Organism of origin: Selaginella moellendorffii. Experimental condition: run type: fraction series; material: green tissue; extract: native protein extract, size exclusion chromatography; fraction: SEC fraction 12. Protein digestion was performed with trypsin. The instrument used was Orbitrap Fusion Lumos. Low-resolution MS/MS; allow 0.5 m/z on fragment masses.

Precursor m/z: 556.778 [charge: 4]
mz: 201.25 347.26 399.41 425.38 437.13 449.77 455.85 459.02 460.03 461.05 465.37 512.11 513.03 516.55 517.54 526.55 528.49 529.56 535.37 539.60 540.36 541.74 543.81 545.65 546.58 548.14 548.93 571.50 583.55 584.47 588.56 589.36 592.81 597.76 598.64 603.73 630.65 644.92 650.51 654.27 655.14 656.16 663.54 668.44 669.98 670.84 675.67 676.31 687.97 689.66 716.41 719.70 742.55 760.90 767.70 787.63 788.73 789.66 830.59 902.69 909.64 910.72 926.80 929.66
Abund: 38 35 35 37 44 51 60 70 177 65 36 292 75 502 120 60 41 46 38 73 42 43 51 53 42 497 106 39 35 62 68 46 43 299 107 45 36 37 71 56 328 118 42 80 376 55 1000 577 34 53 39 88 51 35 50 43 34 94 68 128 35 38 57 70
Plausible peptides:
1. SITKEDLENYISTHYTGPR - 90%
PTMs: none
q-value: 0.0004
Measured neutral mass: 2223.083 Da
Ion assignments: 460.03 y8²⁺, 516.55 y9²⁺, 655.14 y11²⁺, 719.70 y12²⁺, 675.67 y17³⁺, 201.25 b2, 597.76 y10²⁺ or b10²⁺